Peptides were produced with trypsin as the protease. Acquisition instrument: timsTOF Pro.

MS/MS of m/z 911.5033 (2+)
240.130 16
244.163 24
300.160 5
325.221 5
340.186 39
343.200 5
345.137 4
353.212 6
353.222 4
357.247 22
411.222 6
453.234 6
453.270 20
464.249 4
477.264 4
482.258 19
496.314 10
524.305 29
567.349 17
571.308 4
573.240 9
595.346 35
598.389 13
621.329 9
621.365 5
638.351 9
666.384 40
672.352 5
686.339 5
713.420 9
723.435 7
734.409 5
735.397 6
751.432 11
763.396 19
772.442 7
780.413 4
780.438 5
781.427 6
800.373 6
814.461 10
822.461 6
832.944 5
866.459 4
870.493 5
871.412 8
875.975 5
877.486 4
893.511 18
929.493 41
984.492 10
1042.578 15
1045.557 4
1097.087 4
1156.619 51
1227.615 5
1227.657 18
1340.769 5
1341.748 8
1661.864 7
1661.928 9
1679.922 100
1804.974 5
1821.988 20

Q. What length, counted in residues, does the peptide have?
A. Residues: 17.

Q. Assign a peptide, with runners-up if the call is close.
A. AAPLELANIDTDQIIPK
ID confidence: 99%

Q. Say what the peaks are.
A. 240.13 b3, 244.16 y2, 325.22 a4, 340.19 internal PLE, 353.22 b4, 357.25 y3, 411.22 internal APLE, 453.27 internal PLEL, 464.25 b5-H2O, 482.26 b5, 524.31 internal PLELA, 567.35 a6, 595.35 b6, 598.39 y5, 638.35 internal PLELAN, 666.38 b7, 713.42 y6, 735.40 y13++, 763.40 b8-NH3, 780.41 b8, 814.46 y7, 875.98 y16++, 893.51 b9, 929.49 y8, 1042.58 y9, 1156.62 y10, 1227.66 y11, 1661.93 y15-H2O, 1679.92 y15, 1821.99 prec

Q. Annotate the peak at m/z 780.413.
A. m/z 780.413 is due to b8, that is, the first 8 residues (AAPLELAN), charge 1+.

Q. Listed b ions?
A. b3, b4, b5, b6, b7, b8 and b9.